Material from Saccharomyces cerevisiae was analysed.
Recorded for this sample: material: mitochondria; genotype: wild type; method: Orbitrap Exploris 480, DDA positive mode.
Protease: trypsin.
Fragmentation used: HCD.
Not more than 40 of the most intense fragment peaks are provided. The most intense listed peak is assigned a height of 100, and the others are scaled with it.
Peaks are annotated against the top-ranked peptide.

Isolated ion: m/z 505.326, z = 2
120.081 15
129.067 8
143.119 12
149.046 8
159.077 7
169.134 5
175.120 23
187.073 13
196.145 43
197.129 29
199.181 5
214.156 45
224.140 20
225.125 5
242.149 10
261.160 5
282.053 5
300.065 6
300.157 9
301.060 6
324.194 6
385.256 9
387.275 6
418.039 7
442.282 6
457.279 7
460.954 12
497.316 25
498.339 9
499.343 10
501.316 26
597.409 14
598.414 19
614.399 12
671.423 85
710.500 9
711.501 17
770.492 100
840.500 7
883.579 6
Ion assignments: 175.120 -> y1 +R, 385.256 -> y3 +PI, 498.339 -> y4 +I, 597.409 -> y5 +V, 710.500 -> y6 +L, 187.073 -> b2 +GE, 300.157 -> b3 +I, 159.077 -> a2
Match: GEILVIPIR (confidence 90%)
Chemical formula: C47H84N12O12; Calculated monoisotopic mass: 1008.6332 Da; Share of listed intensity explained: 14%; From protein: Protein FMP25, mitochondrial (FMP25, Q08023); Protein positions: 245-253; Measured neutral mass: 1008.637 Da